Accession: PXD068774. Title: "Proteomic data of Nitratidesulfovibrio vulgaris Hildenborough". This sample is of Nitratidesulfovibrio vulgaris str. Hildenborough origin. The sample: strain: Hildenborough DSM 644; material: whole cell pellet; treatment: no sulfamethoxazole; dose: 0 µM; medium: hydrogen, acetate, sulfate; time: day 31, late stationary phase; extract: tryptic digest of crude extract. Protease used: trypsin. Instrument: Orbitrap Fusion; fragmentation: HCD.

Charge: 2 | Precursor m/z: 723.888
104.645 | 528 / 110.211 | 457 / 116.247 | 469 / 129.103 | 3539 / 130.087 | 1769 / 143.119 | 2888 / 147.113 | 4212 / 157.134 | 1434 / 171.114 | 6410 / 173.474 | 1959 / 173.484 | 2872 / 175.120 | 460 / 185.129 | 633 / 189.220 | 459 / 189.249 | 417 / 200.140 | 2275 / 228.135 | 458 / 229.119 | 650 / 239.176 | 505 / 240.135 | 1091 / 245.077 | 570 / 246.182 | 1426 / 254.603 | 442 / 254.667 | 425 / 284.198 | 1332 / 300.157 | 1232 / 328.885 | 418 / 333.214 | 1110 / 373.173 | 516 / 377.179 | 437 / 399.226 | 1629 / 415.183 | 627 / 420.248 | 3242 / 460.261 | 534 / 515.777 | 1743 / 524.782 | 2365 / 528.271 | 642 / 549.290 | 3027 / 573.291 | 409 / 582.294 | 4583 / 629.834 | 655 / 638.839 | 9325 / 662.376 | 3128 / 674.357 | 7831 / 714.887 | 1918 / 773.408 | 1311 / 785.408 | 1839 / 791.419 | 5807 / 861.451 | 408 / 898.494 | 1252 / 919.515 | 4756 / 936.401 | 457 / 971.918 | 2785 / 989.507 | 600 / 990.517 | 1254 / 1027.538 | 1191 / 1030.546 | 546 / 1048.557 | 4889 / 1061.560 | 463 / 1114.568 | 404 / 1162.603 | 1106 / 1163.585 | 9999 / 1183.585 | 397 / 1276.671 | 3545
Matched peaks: y1 +K 147.113, y2 +V 246.182, y3 +S 333.214, y4 +S 420.248, y5 +E 549.290, y6 +I 662.376, y7 +E 791.419, y8 +K 919.515, y8++ 460.261, y9 +E 1048.557, y9++ 524.782, y10 +D 1163.585, y10++ 582.294, y11 +I 1276.671, y11++ 638.839, y12++ +A 674.357, b2 +VA 171.114, b3 +I 284.198, b4 +D 399.226, b5 +E 528.271, b7 +KE 785.408, b8 +I 898.494, b9 +E 1027.538, b10 +S 1114.568, y1-H2O 129.103, y1-NH3 130.087, y7-H2O 773.408, y9-H2O 1030.546, y9-H2O++ 515.777, y10-H2O++ 573.291, y11-H2O++ 629.834, b11-H2O 1183.585, a2 143.119, prec-H2O++ 714.887, internal AI-CO 157.134, internal AI 185.129, internal ID 229.119, internal DE 245.077, internal AID 300.157, internal DEK 373.173
Matches: {"VAIDEKEIESSVK": 0.99}
Modifications: none; Chemical formula: C62H107N15O24; Calculated monoisotopic mass: 1445.7613 Da; Share of listed intensity explained: 83%; Bond coverage: 12 of 12; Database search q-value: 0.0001; Neutral mass: 1445.761 Da; Order not fixed by the main ion series: none